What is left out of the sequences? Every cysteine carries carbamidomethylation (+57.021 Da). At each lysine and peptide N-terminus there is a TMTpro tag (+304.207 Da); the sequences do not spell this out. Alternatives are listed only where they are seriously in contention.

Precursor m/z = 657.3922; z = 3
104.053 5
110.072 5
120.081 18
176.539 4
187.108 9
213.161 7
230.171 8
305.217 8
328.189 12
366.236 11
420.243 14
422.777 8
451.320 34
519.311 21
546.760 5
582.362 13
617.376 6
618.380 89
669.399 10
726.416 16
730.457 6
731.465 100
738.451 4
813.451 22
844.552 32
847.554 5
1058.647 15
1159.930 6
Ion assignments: 104.053 = Imm-M | 187.108 = int(VS) | 213.161 = int(VI) | 305.217 = intact tag | 328.189 = int(LVD) | 420.243 = b1 | 451.320 = y1 | 519.311 = b2 | 582.362 = y2 | 618.380 = b3 | 669.399 = y3 | 726.416 = y4 | 731.465 = b4 | 813.451 = y5 | 844.552 = b5 | 1058.647 = b7
Best hit: DVVILVDVSGSMK 99%
Modifications: only the fixed ones
Precursor mass error: +6.7 ppm
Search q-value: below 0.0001
Residues the ladder does not order: V6-D7

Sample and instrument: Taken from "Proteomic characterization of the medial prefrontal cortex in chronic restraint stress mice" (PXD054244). The sample under study is from Mus musculus. Protease: trypsin. Spectra from Orbitrap Fusion Lumos.